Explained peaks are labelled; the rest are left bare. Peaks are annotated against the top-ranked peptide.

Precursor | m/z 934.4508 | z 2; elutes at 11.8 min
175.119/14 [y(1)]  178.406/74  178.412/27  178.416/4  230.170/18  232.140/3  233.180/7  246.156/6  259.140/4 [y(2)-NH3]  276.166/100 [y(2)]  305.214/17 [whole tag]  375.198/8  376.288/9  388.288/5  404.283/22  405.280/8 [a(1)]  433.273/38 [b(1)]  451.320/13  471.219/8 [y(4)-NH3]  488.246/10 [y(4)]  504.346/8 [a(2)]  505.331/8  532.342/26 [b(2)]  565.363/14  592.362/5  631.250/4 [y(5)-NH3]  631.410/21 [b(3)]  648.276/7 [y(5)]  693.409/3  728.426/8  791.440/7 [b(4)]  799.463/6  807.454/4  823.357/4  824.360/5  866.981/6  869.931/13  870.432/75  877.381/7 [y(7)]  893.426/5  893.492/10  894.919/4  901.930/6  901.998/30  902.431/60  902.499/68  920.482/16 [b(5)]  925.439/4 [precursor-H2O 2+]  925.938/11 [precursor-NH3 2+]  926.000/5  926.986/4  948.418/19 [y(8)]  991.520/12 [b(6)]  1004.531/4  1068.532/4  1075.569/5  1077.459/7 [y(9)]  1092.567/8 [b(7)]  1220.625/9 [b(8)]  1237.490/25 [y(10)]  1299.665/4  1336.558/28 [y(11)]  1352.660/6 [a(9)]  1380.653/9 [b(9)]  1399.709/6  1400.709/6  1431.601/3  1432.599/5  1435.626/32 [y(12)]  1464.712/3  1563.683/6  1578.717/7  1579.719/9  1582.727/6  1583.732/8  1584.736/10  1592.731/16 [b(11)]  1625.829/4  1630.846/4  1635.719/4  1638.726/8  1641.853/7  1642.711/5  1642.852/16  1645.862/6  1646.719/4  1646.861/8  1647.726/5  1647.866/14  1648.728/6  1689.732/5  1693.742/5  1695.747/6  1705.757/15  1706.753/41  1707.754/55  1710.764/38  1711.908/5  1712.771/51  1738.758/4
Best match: [TMTpro]-QVVC[Carbamidomethyl]EATQC[Carbamidomethyl]PDTR (secure, 99%)
Error: -1.0 ppm
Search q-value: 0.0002
Species: Homo sapiens
Termini: one end was not made by the enzyme

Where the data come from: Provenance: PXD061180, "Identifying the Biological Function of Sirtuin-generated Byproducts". Sample origin: Homo sapiens. Recorded for this sample: strain: HCT116; material: cell lysate; extract: soluble fraction after 48-58 °C heat gradient; multiplexed treatments: water control, O-acetyl-ADP-ribose, ADP-ribose, nicotinamide, NAD, AMP (1 mM each). The digest was prepared with trypsin. Mass spectrometer Orbitrap Fusion Lumos, fragmentation HCD.